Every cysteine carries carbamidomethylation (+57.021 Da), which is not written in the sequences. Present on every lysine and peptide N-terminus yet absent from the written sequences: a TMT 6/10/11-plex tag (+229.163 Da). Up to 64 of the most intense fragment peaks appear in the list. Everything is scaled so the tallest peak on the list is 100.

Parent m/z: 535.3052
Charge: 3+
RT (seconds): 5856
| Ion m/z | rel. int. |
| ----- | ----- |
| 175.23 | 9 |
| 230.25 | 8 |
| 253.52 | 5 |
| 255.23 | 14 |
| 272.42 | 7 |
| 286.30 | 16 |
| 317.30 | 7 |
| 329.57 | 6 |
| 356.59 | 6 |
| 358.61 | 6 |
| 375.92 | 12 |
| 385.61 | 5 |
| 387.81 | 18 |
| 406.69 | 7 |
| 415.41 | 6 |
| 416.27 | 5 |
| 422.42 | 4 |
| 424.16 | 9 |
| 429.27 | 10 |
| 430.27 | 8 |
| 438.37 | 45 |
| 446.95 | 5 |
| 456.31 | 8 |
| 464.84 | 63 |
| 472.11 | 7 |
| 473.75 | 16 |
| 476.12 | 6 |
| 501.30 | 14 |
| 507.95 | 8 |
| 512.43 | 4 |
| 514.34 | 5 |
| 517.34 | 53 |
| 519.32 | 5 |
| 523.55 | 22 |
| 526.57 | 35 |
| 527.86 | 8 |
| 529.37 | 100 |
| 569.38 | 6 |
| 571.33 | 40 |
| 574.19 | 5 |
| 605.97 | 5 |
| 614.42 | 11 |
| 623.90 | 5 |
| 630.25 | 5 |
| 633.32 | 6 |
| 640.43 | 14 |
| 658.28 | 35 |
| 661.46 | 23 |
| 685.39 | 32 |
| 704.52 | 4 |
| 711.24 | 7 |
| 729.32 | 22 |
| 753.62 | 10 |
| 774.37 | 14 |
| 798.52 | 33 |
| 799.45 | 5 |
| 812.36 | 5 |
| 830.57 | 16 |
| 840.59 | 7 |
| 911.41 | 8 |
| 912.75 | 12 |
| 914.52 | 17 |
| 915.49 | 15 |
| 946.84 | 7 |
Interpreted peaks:
y1: 175.23
y6++: 329.57
b5++: 387.81
b6-H2O++: 429.27
b6++: 438.37
y4-H2O: 456.31
b7-H2O++: 464.84
b7++: 473.75
b8++: 517.34
parent-H2O+++: 529.37
y5: 571.33
y12++: 614.42
y6: 658.28
b4: 661.46
y7: 729.32
b5: 774.37
y8: 830.57
Proposed sequence: FVGQLTASPVAER (confidence 99%)
Mods: only the fixed ones
Chemical formula: C69[13C]4H119N18[15N]O21
Calculated monoisotopic mass: 1602.8932 Da
Error: +0.3 ppm
Intensity explained: 52%
Backbone bonds with an ion: 7 of 12
Species: Paratrimastix pyriformis
Order not shown by the fragments: V2-Q4, P9-E12

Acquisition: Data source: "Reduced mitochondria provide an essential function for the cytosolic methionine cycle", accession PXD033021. The sample was sourced from Paratrimastix pyriformis. Sample details: material: cells; tmt channels: differential centrifugation subcellular fractions (LOPIT). Cleavage enzyme: trypsin. MS2 spectra: CID, acquired on Orbitrap Fusion. Low-resolution MS/MS; allow 0.5 m/z on fragment masses.